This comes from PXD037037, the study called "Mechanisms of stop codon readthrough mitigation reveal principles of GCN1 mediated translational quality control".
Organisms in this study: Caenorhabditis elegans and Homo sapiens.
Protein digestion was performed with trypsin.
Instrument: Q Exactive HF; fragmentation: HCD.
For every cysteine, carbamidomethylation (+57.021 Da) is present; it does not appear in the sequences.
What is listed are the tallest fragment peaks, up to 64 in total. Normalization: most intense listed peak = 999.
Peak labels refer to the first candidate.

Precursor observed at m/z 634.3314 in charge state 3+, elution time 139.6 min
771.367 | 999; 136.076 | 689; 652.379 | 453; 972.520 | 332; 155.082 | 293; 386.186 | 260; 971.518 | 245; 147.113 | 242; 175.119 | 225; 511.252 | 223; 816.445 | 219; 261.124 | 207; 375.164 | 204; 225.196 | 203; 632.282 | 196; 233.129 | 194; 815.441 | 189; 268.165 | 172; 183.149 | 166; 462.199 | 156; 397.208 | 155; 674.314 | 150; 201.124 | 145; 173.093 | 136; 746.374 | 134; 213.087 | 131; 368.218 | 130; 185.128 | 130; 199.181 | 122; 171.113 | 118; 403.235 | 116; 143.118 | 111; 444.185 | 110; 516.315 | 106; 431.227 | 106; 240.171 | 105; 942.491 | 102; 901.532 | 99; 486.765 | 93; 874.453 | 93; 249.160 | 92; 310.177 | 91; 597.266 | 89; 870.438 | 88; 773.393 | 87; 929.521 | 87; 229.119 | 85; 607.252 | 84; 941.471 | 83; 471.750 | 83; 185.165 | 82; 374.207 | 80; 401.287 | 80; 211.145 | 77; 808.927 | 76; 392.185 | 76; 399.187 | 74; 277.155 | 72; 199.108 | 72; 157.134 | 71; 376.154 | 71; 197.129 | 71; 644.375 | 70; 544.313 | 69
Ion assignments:
  147.11 y_1
  310.18 y_2
  397.21 y_3
  199.11 y_3 2+
  511.25 y_4
  674.31 y_5
  771.37 y_6
  386.19 y_6 2+
  870.44 y_7
  941.47 y_8
  155.08 b_2
  268.17 b_3
  431.23 b_4
  544.31 b_5
  746.37 b_7
  942.49 b_9-H2O
  240.17 a_3
  403.24 a_4
  516.32 a_5
  374.21 int PIY
  375.16 int PYN
  392.19 int YID
  462.20 int PYNS
  136.08 Y immonium
Possible identities:
1) GPIYIDSITAVPYNSYK: 99%
Mods: none; Theoretical neutral mass: 1899.9618 Da; Explained intensity: 47%; Bond coverage: 13 of 16; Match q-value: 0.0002; From protein: Laminin-like protein epi-1 (epi-1, Q21313); Position in protein: 1346-1362; Species: Caenorhabditis elegans; Precursor neutral mass: 1899.972 Da; Residues the ladder does not order: G1-P2, D6-S7, I8-T9